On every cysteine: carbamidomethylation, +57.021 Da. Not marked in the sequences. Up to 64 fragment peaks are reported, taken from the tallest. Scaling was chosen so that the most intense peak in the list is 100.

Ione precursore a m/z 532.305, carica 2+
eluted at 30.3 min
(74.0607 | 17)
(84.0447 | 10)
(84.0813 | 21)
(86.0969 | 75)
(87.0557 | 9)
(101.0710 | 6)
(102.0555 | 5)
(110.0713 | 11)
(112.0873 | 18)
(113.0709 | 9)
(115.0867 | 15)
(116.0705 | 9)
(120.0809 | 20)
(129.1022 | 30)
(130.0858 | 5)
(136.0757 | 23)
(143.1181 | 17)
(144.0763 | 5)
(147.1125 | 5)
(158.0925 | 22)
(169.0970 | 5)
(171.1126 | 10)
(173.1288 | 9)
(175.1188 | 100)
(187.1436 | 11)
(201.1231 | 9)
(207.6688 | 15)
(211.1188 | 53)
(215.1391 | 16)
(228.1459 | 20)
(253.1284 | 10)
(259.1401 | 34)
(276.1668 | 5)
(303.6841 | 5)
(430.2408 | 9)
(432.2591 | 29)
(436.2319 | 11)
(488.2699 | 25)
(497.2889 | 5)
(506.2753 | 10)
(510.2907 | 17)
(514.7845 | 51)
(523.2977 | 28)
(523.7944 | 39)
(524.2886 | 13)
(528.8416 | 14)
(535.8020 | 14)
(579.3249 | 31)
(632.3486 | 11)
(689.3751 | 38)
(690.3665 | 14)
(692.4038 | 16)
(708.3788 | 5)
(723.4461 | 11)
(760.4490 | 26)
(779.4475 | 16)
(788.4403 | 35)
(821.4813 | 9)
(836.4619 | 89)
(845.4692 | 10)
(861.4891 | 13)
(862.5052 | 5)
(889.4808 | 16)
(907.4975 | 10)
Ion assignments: 175.1188 (y1+ +R); 276.1668 (y2+ +T); 432.2591 (y4+ +GV); 579.3249 (y5+ +F); 692.4038 (y6+ +L); 779.4475 (y7+ +S); 836.4619 (y8+ +G); 228.1459 (b2+ +AR); 632.3486 (b6+); 689.3751 (b7+ +G); 788.4403 (b8+ +V); 889.4808 (b9+ +T); 158.0925 (y1-NH3+); 259.1401 (y2-NH3+); 488.2699 (y9-NH3++); 211.1188 (b2-NH3+); 760.4490 (a8+); 861.4891 (a9+); 523.2977 (precursor-H2O++); 523.7944 (precursor-NH3++); 173.1288 (int. SL-CO); 201.1231 (int. SL); 74.0607 (imm T); 86.0969 (imm L/I); 112.0873 (imm R-NH3); 120.0809 (imm F)
Likeliest peptide: ARGSLFGVTR
Chance of being right: 0.99
Mods: none
Explained intensity: 63%
Bond coverage: 8 of 9
Protein: Glycerol kinase (glpK, A0A118HNT3)
Position in protein: 359-368
Precursor neutral mass: 1062.595 Da
Residues whose order the peaks leave open: A1-R2

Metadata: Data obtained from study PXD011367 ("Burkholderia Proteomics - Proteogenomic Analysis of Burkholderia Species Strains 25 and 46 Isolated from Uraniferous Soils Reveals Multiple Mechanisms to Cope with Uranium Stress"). The sample was obtained from Burkholderia sp. H5.7(2011). Conditions of this sample: strain: SRS-46; genome: SAMN08567954; material: cells; treatment: uranyl nitrate; dose: 1000 µM uranium; time: 1 day; medium: 4 M medium with 0.04% yeast extract. Peptides were generated by digestion with trypsin. Analysis was carried out on Q Exactive.